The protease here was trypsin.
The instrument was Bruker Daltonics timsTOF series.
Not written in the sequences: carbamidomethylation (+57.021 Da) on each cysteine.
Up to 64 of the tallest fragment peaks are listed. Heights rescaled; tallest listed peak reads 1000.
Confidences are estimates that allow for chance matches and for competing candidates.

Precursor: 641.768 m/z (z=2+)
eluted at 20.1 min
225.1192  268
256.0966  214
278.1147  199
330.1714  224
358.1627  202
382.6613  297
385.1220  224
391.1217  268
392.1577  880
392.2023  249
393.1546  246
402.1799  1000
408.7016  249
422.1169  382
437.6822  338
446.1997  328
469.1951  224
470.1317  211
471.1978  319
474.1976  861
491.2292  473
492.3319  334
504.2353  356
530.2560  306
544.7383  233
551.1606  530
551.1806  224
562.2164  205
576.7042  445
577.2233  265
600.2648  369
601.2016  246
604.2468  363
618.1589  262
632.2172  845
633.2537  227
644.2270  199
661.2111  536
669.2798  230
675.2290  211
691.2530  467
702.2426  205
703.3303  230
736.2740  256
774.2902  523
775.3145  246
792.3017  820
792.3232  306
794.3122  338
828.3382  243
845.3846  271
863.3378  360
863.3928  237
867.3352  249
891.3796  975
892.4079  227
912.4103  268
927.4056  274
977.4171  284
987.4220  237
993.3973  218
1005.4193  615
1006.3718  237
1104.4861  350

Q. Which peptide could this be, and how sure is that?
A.
#1 IQCCETVNVC (confidence 0.99)

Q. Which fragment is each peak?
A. 402.1799 = b3, 891.3796 = b7, 392.1577 = y3, 474.1976 = y4-NH3, 792.3017 = b6, 1005.4193 = b8, 551.1606 = internal CCET, 774.2902 = b6-H2O, 491.2292 = y4, 691.2530 = b5, 863.3378 = y7-H2O, 1104.4861 = b9, 977.4171 = a8, 225.1192 = b2-NH3, 987.4220 = b8-H2O, 633.2537 = precursor-NH3²⁺, 562.2164 = b4, 278.1147 = y2

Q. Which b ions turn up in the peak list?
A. b3, b4, b5, b6, b7, b8 and b9.

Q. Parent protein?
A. Mucin-5AC (MUC5AC, P98088, Homo sapiens), residues 1668 to 1677.

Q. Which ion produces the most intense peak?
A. The peak at m/z 402.1799 is assigned to b3, which represents the first 3 residues (IQC), charge 1+.